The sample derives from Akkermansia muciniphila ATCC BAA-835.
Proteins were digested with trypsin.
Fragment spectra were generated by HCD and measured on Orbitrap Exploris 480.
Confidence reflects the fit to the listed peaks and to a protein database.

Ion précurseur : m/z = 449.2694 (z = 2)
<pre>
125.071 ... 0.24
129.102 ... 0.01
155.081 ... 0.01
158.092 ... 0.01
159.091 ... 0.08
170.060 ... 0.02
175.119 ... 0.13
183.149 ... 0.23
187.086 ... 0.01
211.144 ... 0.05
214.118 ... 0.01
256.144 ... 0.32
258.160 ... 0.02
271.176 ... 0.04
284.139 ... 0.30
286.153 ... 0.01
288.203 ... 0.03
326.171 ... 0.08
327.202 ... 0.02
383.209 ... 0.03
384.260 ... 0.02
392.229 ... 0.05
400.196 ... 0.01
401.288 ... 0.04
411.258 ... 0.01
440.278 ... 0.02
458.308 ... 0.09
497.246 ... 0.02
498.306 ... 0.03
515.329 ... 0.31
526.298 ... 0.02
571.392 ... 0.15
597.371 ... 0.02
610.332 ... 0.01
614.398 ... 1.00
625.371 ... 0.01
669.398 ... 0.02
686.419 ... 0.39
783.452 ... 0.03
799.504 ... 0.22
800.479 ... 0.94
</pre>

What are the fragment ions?
y1+ +R 175.119
y2+ +L 288.203
y3+ +L 401.288
y4+ +N 515.329
y5+ +V 614.398
y6+ +W 800.479
b2+ +PW 284.139
b3+ +V 383.209
b4+ +N 497.246
b5+ +L 610.332
y1-NH3+ 158.092
y2-NH3+ 271.176
y3-NH3+ 384.260
y4-NH3+ 498.306
y5-NH3+ 597.371
y6-NH3+ 783.452
y6-NH3++ 392.229
a2+ 256.144
internal VN 214.118
internal WV-CO 258.160
internal WV 286.153
internal VNL 327.202
internal WVN 400.196
immonium W 159.091

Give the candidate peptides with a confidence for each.
PWVNLLR
Assignment confidence: 0.99

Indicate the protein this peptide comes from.
Methylmalonyl-CoA mutase (Amuc_1984, B2UNS9), residues 327 to 333.

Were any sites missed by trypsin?
The peptide contains none.

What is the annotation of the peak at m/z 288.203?
That peak, m/z 288.203, is y2+: the last 2 residues (LR), charge 1+.

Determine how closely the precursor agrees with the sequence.
Compared with the calculated m/z (449.2689), the error amounts to +1.1 ppm.